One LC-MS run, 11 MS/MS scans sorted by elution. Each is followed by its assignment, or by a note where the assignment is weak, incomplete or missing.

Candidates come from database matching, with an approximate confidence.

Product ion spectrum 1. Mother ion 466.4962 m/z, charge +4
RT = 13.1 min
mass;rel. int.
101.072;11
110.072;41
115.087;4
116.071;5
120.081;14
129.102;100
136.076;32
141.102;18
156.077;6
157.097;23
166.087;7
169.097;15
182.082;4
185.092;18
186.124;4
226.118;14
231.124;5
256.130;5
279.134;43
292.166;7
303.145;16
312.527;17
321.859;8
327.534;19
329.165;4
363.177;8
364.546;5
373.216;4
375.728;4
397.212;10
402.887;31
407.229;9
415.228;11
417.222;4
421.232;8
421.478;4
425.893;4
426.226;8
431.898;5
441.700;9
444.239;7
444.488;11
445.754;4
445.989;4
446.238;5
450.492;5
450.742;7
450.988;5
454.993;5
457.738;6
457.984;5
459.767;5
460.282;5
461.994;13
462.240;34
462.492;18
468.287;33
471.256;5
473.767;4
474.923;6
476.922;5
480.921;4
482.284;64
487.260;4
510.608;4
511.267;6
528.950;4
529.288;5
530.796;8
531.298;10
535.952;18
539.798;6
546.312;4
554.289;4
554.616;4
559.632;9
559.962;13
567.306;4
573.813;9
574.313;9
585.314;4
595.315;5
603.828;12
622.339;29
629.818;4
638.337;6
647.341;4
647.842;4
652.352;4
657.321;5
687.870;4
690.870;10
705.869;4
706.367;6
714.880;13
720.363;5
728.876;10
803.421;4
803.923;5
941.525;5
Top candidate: SPAPQHPPAHKQGPKHF selected as M+2
ID confidence: secure
Taxon: Homo sapiens
Ion assignments:
101.072: immonium Q
110.072: immonium H
120.081: immonium F
157.097: a2
166.087: y1
185.092: b2
256.130: b3
303.145: y2
363.177: internal PQH
415.228: y11^3
421.232: y7^2
426.226: b12^3
444.239: y16^4
444.488: y16^4 iso1
511.267: y4-17
535.952: y14^3
559.632: y15^3
559.962: y15^3 iso1
573.813: y10^2
574.313: y10^2 iso1
585.314: y5
622.339: y11^2
690.870: y12^2
803.421: y14^2
803.923: y14^2 iso1

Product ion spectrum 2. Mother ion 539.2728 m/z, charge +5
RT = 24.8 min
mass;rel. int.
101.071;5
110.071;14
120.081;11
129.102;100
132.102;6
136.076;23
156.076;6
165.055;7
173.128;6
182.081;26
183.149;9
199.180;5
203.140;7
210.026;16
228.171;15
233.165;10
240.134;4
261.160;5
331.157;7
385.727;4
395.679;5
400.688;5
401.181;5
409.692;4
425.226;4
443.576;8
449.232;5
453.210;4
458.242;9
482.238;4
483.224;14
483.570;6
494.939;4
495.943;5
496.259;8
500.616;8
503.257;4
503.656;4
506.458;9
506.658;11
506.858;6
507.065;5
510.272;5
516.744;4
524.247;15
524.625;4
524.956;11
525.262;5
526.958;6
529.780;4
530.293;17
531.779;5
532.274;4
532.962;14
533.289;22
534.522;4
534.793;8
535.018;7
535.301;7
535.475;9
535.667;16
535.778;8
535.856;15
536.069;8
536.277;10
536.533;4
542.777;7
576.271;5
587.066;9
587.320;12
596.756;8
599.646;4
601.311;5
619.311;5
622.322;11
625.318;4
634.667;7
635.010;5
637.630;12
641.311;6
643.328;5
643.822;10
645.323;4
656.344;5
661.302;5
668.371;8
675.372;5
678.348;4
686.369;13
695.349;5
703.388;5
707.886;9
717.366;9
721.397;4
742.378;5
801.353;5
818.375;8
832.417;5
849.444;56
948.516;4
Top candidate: RKDLEQTRSEKKC[Carbamidomethyl]IEEHADRY selected as M+1
ID confidence: secure
Taxon: Homo sapiens
Ion assignments:
101.071: immonium Q
110.071: immonium H
136.076: immonium Y
182.081: y1
331.157: y5^2
395.679: y6^2
453.210: y3
483.570: y11^3
500.616: b12^3
516.744: y8^2
524.247: y4
535.475: p-18^5
535.667: p-17^5
596.756: y9^2
622.322: b10^2
634.667: b15^3
641.311: y15^3
661.302: y5
686.369: b11^2

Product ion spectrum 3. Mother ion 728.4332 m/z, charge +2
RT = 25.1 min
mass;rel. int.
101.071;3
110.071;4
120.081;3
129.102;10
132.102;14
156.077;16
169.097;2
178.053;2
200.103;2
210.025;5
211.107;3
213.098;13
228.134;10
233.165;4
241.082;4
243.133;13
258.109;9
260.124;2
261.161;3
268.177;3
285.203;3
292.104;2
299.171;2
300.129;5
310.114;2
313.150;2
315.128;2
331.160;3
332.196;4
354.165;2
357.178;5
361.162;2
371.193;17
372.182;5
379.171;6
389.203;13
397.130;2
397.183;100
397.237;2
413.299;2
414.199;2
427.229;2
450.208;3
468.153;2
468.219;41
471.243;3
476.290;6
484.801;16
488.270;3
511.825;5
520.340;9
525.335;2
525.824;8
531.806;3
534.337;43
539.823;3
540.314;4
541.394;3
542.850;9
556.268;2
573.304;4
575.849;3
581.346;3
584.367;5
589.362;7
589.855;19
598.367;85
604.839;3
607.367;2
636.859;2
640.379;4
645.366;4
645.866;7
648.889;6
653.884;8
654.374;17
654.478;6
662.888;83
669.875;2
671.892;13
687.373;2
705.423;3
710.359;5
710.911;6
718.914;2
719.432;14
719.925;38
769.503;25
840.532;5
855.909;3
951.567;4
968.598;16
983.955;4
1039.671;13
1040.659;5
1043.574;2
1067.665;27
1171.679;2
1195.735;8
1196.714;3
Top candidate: KRKKLDAQVQEL
ID confidence: secure
Taxon: Homo sapiens
Ion assignments:
101.071: immonium Q
132.102: y1
200.103: internal AQ
228.134: internal QV
243.133: y2-18
258.109: internal QE
268.177: b2-17
285.203: b2
299.171: internal AQV
315.128: internal DAQ
357.178: internal VQE
371.193: y3-18
389.203: y3
413.299: b3
414.199: internal DAQV
427.229: internal AQVQ
471.243: y4-17
476.290: b8-17^2
484.801: b8^2
488.270: y4
525.335: b9-18^2
525.824: b9-17^2
534.337: b9^2
541.394: b4
589.362: b10-18^2
589.855: b10-17^2
598.367: b10^2
653.884: b11-18^2
654.374: b11-17^2
654.478: b5
662.888: b11^2
687.373: y6
719.432: p-18^2
719.925: p-17^2
769.503: b6
840.532: b7
951.567: b8-17
968.598: b8
1039.671: a9
1043.574: y9
1067.665: b9
1171.679: y10
1195.735: b10

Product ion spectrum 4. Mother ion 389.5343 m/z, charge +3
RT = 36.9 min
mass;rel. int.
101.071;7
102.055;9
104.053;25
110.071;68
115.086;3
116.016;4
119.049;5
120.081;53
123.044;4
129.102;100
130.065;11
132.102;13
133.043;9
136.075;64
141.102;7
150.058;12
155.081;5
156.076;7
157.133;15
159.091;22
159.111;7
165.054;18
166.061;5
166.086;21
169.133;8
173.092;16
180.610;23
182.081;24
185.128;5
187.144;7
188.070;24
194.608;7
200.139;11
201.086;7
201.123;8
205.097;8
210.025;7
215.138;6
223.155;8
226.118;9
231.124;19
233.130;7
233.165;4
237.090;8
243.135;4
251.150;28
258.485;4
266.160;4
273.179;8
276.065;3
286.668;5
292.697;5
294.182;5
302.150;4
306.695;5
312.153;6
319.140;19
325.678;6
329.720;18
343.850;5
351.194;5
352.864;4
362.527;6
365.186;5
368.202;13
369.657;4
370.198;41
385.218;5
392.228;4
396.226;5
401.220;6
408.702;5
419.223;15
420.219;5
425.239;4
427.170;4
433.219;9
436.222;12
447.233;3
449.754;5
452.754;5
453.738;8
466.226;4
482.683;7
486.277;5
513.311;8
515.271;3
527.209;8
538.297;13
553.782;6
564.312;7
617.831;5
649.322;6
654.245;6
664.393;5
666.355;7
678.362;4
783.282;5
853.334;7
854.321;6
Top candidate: M[Oxidation]LDLNKAKSM
ID confidence: probable
Taxon: Homo sapiens
Ion assignments:
104.053: immonium M
150.058: y1
233.130: a2
237.090: y2
312.153: b3-64
365.186: y3
368.202: p-64^3
396.226: y7^2
425.239: b4-64
436.222: y4
453.738: y8^2
564.312: y5
678.362: y6

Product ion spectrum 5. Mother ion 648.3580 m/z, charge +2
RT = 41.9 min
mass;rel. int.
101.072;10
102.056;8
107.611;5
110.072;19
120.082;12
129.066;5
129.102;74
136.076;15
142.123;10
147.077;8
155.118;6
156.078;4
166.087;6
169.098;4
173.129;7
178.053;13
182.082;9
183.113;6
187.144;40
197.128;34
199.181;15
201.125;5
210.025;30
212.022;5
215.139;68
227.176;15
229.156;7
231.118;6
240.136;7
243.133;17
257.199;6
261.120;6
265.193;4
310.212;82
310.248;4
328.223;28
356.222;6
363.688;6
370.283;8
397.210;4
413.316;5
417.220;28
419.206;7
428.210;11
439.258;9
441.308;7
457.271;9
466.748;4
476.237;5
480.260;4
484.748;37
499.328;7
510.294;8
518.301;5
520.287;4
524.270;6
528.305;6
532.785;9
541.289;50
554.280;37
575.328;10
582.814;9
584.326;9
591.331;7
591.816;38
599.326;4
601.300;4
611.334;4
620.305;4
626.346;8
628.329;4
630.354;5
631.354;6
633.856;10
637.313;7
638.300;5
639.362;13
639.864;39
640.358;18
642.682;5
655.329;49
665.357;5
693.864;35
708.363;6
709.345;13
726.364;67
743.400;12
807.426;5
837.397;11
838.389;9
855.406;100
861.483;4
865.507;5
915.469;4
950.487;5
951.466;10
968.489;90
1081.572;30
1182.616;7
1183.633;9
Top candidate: ITILEATHRNQ
ID confidence: secure
Taxon: Homo sapiens
Ion assignments:
101.072: immonium Q
102.056: immonium E
110.072: immonium H
129.066: y1-18
147.077: y1
187.144: a2
197.128: b2-18
199.181: internal IL-28
215.139: b2
227.176: internal IL
243.133: internal LE
261.120: y2
310.212: b3-18
328.223: b3
363.688: y6^2
417.220: y3
419.206: y7-18^2
428.210: y7^2
441.308: b4
476.237: y8-17^2
484.748: y8^2
518.301: b9^2
532.785: y9-17^2
541.289: y9^2
554.280: y4
575.328: b10^2
582.814: y10-18^2
591.816: y10^2
637.313: y5-18
638.300: y5-17
655.329: y5
708.363: y6-18
709.345: y6-17
726.364: y6
837.397: y7-18
838.389: y7-17
855.406: y7
861.483: b8-18
950.487: y8-18
951.466: y8-17
968.489: y8
1081.572: y9
1182.616: y10

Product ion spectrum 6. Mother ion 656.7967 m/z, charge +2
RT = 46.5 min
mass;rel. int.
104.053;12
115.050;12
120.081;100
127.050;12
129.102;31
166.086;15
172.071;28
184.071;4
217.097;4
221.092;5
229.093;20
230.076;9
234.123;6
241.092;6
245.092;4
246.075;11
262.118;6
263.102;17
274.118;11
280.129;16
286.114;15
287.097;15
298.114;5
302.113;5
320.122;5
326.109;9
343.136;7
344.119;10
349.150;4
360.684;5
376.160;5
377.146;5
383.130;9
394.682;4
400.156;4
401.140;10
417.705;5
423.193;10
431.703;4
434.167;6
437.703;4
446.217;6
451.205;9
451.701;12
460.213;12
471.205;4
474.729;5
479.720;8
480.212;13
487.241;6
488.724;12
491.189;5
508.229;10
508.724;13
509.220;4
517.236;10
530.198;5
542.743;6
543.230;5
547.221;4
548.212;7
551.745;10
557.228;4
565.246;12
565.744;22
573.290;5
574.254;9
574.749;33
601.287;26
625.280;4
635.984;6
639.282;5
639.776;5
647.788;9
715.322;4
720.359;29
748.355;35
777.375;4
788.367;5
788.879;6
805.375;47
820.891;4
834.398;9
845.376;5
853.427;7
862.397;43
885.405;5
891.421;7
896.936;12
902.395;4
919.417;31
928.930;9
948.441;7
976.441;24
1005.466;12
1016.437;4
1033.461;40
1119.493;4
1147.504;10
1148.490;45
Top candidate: MGR[Dimethyl]GGNFGGGGGNF
ID confidence: favoured
Ion assignments:
104.053: immonium M
115.050: internal GG
120.081: immonium F
166.086: y1
172.071: internal GN
229.093: internal GGN
262.118: y2-18
263.102: y2-17
280.129: y2
286.114: internal GGGN
320.122: y3-17
376.160: y4-18
377.146: y4-17
394.682: b8-17^2
423.193: b9-17^2
431.703: b9^2
434.167: y5-17
451.205: b10-18^2
451.701: b10-17^2
460.213: b10^2
479.720: b11-18^2
480.212: b11-17^2
487.241: b5
488.724: b11^2
491.189: y6-17
508.229: b12-18^2
508.724: b12-17^2
517.236: b12^2
548.212: y7-17
565.744: b13-17^2
573.290: a6
574.254: b13^2
601.287: b6
647.788: p-18^2
720.359: a7
748.355: b7
805.375: b8
834.398: a9
845.376: b9-17
862.397: b9
891.421: a10
902.395: b10-17
919.417: b10
948.441: a11
976.441: b11
1005.466: a12
1016.437: b12-17
1033.461: b12
1147.504: b13

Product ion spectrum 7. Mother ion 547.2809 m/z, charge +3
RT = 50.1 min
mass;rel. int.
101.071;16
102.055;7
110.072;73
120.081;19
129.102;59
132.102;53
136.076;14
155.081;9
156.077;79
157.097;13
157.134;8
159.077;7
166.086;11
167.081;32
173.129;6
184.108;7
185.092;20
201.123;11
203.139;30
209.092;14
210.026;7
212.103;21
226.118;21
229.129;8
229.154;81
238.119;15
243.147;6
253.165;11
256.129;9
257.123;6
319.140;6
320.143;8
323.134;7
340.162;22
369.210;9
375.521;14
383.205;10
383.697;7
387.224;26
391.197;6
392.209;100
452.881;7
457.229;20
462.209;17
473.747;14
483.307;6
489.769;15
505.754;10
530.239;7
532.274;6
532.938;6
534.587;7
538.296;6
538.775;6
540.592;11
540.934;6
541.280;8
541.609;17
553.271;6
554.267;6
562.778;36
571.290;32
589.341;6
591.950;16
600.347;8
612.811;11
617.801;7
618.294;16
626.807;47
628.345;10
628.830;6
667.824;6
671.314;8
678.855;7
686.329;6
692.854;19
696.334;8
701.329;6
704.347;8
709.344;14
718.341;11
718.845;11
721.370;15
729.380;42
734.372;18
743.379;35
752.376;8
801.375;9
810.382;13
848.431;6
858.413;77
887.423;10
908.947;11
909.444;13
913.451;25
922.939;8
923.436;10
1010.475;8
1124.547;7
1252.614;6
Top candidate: NKTVEHGFPNQPSAL selected as M+1
ID confidence: secure
Taxon: Homo sapiens
Ion assignments:
101.071: immonium Q
102.055: immonium E
110.072: immonium H
120.081: immonium F
132.102: y1
203.139: y2
226.118: b2-17
238.119: internal PSA-18
243.147: b2
256.129: internal PSA
340.162: internal PNQ
369.210: y4-18
383.697: b7^2
387.224: y4
457.229: b8^2
505.754: b9^2
554.267: b10-17^2
562.778: b10^2
617.801: b11-18^2
618.294: b11-17^2
626.807: b11^2
718.845: b13^2
913.451: b8
1124.547: b10
1252.614: b11

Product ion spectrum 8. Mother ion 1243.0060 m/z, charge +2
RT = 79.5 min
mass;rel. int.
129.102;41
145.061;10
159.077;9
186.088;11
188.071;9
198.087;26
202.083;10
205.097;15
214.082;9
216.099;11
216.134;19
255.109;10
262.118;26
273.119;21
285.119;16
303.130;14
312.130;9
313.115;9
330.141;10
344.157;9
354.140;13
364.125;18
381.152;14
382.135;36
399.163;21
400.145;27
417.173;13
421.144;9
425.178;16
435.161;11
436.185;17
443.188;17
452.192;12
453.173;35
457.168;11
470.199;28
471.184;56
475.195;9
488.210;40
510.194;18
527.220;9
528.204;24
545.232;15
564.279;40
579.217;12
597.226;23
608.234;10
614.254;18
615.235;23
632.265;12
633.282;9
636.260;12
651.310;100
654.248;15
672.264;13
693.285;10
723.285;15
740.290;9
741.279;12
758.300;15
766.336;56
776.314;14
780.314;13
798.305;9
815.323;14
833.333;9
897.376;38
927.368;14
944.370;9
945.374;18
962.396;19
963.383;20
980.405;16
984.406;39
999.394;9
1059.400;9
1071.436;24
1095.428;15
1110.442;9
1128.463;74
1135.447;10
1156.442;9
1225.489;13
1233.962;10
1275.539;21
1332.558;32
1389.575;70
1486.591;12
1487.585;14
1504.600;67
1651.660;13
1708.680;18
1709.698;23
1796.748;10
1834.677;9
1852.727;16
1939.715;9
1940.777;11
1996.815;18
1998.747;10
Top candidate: GSASNAGSGSGFN[Deamidated]GGFGSSMDSKSSGW selected as M+1
ID confidence: probable
Taxon: Homo sapiens
Ion assignments:
145.061: b2
159.077: internal SA
186.088: internal NA
198.087: b3-18
202.083: internal SN
205.097: y1
216.099: b3
216.134: internal SK
255.109: internal ASN-18
262.118: y2
273.119: internal ASN
285.119: b4-18
303.130: b4
330.141: internal SNAG
344.157: internal ASNA
399.163: b5-18
400.145: b5-17
417.173: b5
436.185: y4
470.199: b6-18
471.184: b6-17
488.210: b6
527.220: b7-18
528.204: b7-17
545.232: b7
564.279: y5
614.254: b8-18
615.235: b8-17
632.265: b8
651.310: y6
672.264: b9-17
758.300: b10-18
766.336: y7
776.314: b10
815.323: b11-18
833.333: b11
897.376: y8
962.396: b12-18
963.383: b12-17
980.405: b12
984.406: y9
1071.436: y10
1095.428: b13
1110.442: y11-18
1128.463: y11
1275.539: y12
1332.558: y13
1389.575: y14
1486.591: y15-18
1487.585: y15-17
1504.600: y15
1651.660: y16
1708.680: y17
1709.698: y17 iso1
1852.727: y19
1996.815: y21

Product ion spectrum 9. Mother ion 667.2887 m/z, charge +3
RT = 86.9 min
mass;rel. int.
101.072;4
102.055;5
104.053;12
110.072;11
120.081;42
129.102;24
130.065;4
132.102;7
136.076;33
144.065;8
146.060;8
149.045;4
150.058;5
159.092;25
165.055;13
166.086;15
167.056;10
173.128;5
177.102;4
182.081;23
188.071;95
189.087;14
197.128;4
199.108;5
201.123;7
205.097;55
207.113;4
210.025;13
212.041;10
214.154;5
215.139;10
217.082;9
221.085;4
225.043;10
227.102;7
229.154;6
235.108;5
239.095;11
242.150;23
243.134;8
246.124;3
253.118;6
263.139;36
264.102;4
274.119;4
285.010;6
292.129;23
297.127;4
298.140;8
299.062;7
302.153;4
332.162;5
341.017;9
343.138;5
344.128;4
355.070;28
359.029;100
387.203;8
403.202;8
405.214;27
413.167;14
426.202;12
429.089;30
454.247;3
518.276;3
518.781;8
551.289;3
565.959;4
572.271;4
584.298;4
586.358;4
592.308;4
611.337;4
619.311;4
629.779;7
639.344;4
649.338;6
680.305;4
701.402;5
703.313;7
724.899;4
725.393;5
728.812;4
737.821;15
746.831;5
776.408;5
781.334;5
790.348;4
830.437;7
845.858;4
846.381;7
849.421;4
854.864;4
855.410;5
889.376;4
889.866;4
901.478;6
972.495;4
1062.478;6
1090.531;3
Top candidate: DTPMN[Deamidated]RKSMPEADFSSW
ID confidence: favoured
Ion assignments:
102.055: immonium E
104.053: immonium M
120.081: immonium F
159.092: immonium W
189.087: a2
205.097: y1
217.082: b2
274.119: y2-18
292.129: y2
298.140: internal PEA
344.128: internal PMN[Deamidated]
413.167: internal PEAD
680.305: b12^2
728.812: b13-18^2
737.821: b13^2
845.858: b15-18^2
854.864: b15^2
889.376: b16-18^2
889.866: b16-17^2
1062.478: b9

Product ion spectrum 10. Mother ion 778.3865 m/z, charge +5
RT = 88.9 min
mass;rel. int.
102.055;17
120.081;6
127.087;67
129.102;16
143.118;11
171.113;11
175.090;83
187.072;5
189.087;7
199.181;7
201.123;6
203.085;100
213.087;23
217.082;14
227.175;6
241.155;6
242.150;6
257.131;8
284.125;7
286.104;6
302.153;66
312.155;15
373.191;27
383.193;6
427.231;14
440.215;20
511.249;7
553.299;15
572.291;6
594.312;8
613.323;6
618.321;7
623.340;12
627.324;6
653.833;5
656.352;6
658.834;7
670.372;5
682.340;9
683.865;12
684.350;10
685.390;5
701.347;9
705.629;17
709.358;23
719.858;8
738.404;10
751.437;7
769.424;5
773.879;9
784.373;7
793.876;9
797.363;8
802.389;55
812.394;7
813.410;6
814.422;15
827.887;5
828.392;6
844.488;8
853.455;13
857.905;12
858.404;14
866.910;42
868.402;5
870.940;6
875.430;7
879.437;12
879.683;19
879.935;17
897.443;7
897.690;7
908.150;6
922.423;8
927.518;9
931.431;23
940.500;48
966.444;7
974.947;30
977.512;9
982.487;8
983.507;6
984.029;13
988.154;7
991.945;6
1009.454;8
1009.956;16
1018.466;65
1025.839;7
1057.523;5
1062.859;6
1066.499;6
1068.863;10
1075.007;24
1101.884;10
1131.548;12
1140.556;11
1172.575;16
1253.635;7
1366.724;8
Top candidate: AMVAPDVQIEDGKGTILISSEEGETEANNHKKLSEF selected as M+1
ID confidence: secure
Taxon: Homo sapiens
Ion assignments:
102.055: immonium E
120.081: immonium F
143.118: internal VA-28
171.113: internal VA
175.090: a2
187.072: internal EG
189.087: internal SE-28
199.181: internal IL-28
201.123: internal IS
203.085: b2
213.087: internal PD
217.082: internal SE
227.175: internal IL
242.150: internal QI
284.125: internal APD
302.153: b3
312.155: internal PDV
373.191: b4
383.193: internal VAPD
440.215: internal PDVQ
553.299: internal PDVQI
594.312: y10^2
623.340: y5
658.834: y11^2
682.340: internal PDVQIE
709.358: y12^2
751.437: y6
773.879: y13^2
793.876: y14-17^2
802.389: y14^2
812.394: b8
813.410: b16^2
857.905: y15-18^2
858.404: y15-17^2
866.910: y15^2
922.423: y16-18^2
931.431: y16^2
974.947: y17^2
988.154: y27^3
1009.454: y18-18^2
1009.956: y18-17^2
1018.466: y18^2
1025.839: y28^3
1066.499: y19-17^2
1075.007: y19^2
1131.548: y20^2

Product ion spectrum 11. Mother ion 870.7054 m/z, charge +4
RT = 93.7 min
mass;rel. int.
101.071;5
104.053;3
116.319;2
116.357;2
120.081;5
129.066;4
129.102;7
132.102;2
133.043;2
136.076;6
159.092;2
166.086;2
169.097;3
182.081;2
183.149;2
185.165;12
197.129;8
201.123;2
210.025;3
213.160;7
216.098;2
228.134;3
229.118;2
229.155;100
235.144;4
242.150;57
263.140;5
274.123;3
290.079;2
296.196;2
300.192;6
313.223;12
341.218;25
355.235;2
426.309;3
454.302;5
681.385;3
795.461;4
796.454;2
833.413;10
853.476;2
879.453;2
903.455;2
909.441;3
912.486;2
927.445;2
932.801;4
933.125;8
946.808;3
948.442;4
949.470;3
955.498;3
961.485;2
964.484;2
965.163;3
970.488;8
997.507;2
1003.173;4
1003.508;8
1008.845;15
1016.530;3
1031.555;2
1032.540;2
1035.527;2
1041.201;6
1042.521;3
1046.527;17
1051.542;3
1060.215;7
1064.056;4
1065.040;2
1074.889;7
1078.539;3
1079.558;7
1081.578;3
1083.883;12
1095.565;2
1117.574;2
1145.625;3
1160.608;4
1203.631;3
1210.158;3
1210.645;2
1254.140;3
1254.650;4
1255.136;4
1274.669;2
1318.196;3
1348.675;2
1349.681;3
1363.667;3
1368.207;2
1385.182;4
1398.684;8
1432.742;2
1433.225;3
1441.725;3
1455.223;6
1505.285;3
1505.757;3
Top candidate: GALVIC[Carbamidomethyl]ETSEQKTNLEDVGRRLGQHVVGMAPL selected as M+2
ID confidence: probable
Taxon: Homo sapiens
Ion assignments:
101.071: a2
104.053: immonium M
129.066: b2
132.102: y1
133.043: immonium C(cam)
169.097: internal AP
185.165: internal LV-28
213.160: internal LV
216.098: internal TN
228.134: internal NL
229.155: y2
242.150: b3
274.123: internal IC[Carbamidomethyl]
290.079: internal C[Carbamidomethyl]E
300.192: y3
313.223: a4
341.218: b4
426.309: a5
454.302: b5
795.461: y15^2
912.486: y25^3
955.498: y26^3
964.484: b26^3
997.507: b27^3
1008.845: y27^3
1016.530: b28^3
1046.527: y28^3
1060.215: b29^3
1079.558: y29^3
1081.578: y20^2
1083.883: b30^3
1145.625: y21^2
1255.136: b23-18^2
1368.207: y25^2
1432.742: y26^2

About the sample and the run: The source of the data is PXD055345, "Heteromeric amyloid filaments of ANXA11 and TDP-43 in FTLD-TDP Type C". Sample source (organism): Homo sapiens. Experimental condition: material: prefrontal cortex, sarkosyl-insoluble filament extract; clinical group: FTLD-TDP type C; extract: sarkosyl-insoluble, chymotrypsin digest; fraction: 3. The proteins had been digested by chymotrypsin. Data were collected with HCD fragmentation on Q Exactive Plus.